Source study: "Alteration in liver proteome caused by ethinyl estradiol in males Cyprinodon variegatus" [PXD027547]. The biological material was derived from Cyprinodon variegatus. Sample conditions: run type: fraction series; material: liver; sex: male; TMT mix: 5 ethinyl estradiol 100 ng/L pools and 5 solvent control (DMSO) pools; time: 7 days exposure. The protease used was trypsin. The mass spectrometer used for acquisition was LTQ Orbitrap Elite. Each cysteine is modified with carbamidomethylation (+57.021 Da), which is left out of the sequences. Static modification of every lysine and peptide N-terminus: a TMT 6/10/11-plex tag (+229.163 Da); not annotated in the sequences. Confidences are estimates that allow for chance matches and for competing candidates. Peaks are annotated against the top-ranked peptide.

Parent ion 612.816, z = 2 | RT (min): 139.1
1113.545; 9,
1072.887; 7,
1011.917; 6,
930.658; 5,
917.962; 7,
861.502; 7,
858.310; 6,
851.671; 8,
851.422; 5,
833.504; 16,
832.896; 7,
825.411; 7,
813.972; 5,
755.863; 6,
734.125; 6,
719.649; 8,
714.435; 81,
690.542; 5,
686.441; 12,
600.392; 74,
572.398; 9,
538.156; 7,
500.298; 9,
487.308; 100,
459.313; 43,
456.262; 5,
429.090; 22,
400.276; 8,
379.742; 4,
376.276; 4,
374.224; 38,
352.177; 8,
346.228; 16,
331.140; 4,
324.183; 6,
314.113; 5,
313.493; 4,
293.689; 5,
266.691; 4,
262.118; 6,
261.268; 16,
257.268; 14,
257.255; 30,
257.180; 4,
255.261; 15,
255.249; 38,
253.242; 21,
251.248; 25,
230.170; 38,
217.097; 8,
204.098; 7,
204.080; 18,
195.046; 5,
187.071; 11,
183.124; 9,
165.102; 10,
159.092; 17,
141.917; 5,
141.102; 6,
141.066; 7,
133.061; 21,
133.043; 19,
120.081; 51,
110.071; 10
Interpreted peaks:
m/z 133.061: y1
m/z 204.098: y2
m/z 374.224: b2
m/z 487.308: b3
m/z 600.392: b4
m/z 714.435: b5
m/z 861.502: b6
m/z 187.071: y2-NH3
m/z 346.228: a2
m/z 459.313: a3
m/z 572.398: a4
m/z 686.441: a5
m/z 833.504: a6
m/z 262.118: internal-NF
m/z 120.081: F immonium
m/z 133.043: C(cam) immonium
m/z 230.170: intact tag
Call: GSILNFCAN
P(correct): 99%
Chemical formula: C50[13C]4H86N13[15N]O16S
Calculated monoisotopic mass: 1223.6171 Da
Matched intensity: 55%
Cleavages seen: 7 of 8
Organism: Cyprinodon variegatus
Specificity: one end was not made by the enzyme
Residues whose order the peaks leave open: G1-S2